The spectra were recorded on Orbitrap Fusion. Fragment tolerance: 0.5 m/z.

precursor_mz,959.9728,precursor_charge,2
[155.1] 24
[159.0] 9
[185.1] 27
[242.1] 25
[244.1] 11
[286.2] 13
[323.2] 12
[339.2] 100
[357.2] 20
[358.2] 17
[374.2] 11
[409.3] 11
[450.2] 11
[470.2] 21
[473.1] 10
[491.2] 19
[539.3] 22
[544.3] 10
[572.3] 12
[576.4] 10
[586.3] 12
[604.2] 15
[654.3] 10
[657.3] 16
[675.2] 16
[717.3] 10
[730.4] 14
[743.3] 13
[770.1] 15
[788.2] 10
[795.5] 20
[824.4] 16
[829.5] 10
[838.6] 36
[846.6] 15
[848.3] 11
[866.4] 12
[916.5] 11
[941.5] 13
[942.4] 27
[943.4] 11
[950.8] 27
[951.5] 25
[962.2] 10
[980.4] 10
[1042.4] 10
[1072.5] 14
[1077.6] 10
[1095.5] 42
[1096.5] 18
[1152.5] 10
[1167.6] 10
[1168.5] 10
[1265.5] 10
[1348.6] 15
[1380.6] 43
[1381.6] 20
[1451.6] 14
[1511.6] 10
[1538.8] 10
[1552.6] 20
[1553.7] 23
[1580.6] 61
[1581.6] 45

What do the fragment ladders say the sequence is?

Neutral precursor mass: 1917.931 Da, from m/z 959.9728 at charge 2+.

From a start of water plus a proton (19.018), the y ions read from the C-terminal end:
y? 155.1: +136.1 = an open gap
y? 242.1: +87.0 = S
y? 339.2: +97.1 = P
y? 539.3: +200.1 = possibly A + E, or L/I + S, or T + V (order not shown)
y? 654.3: +115.0 = D
y? 824.4: +170.1 = possibly A + V, or G + L/I (order not shown)
y? 1553.7: +729.3 = an open gap
MH+ exceeds the last y ion by 365.2, corresponding to an open gap

b series (read from the N-terminus; start 1.007, a proton):
b? 795.5: +794.5 = an open gap
b? 866.4: +70.9 = A
b? 980.4: +114.0 = N
b? 1095.5: +115.1 = D
b? 1152.5: +57.0 = G
b? 1265.5: +113.0 = L/I
b? 1380.6: +115.1 = D
b? 1451.6: +71.0 = A
b? 1580.6: +129.0 = E
From the last b ion to the whole peptide (MH+ - H2O): 320.3 = tentatively C(+57.02) + C(+57.02)

b 795.5 plus y 1553.7 differs from the neutral mass plus two protons by 429.3 = an open gap

These steps get as far as <gap 365.2><gap 429.3>ANDGLDAEPS<gap 136.1>, leaving the gaps open. Any L could be I.

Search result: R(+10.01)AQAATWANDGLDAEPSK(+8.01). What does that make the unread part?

365.2 = R(+10.01)AQ (calculated 365.205)
429.3 = AATW (calculated 429.201)
136.1 = K(+8.01) (calculated 136.109)
Total: 1917.930 Da calculated, 1917.931 Da from the precursor.

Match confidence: confident
What each peak is:
| m/z | ion |
|---|---|
| 155.1 | y1 +K(+8.01) |
| 242.1 | y2 +S |
| 339.2 | y3 +P |
| 539.3 | y5 +AE |
| 654.3 | y6 +D |
| 824.4 | y8 +GL |
| 470.2 | y9²⁺ +D |
| 1553.7 | y15 |
| 795.5 | b7 |
| 866.4 | b8 +A |
| 980.4 | b9 +N |
| 1095.5 | b10 +D |
| 1152.5 | b11 +G |
| 1265.5 | b12 +L |
| 1380.6 | b13 +D |
| 1451.6 | b14 +A |
| 1580.6 | b15 +E |
| 450.2 | y4-H2O |
| 491.2 | b5-NH3 |
| 848.3 | b8-H2O |
| 1077.6 | b10-H2O |
| 409.3 | a4 |
| 950.8 | p-H2O²⁺ |
| 159.0 | imm. W |
| 1096.5 | b10 13C |
| 1381.6 | b13 13C |
| 1581.6 | b15 13C |